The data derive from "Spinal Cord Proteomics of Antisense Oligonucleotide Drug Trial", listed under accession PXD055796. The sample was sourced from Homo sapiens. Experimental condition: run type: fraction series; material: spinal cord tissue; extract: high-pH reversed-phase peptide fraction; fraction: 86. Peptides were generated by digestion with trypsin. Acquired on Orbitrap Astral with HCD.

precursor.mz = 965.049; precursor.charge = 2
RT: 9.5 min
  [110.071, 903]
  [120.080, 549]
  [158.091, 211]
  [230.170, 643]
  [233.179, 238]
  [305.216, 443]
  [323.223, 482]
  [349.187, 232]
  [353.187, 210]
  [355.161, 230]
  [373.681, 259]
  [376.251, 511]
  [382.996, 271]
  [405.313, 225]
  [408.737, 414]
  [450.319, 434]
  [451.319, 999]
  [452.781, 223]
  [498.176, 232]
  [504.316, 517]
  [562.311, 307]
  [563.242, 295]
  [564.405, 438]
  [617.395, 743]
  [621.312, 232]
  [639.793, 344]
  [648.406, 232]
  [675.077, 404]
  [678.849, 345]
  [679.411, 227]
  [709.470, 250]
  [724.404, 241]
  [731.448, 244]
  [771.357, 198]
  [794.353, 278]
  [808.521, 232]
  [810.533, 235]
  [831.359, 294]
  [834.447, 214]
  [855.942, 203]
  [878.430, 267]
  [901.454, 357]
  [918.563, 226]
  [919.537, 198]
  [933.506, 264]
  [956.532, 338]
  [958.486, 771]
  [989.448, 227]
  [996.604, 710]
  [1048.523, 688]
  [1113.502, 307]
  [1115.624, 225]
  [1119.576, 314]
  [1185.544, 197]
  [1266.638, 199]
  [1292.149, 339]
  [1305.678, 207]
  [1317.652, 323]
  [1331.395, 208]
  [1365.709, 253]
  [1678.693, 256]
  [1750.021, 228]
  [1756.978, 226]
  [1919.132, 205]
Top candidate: (+304.21)-AGALNSN(+0.98)DAFVLK(+304.21) (secure, 99%)
Molecular formula: C74[13C]14H143N17[15N]4O26
Theoretical neutral mass: 1928.0864 Da
Explained intensity: 34%
Backbone bonds with an ion: 10 of 12
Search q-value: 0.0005
Residues the ladder does not order: G2-A3, S6-N7
Matched peaks: 120.080 (immonium F) | 305.216 (tag ion) | 376.251 (b1) | 451.319 (y1) | 504.316 (b3) | 564.405 (y2) | 617.395 (b4) | 731.448 (b5) | 810.533 (y4) | 933.506 (b7) | 956.532 (p-NH3^2) | 996.604 (y6) | 1048.523 (b8) | 1119.576 (b9) | 1266.638 (b10) | 1365.709 (b11)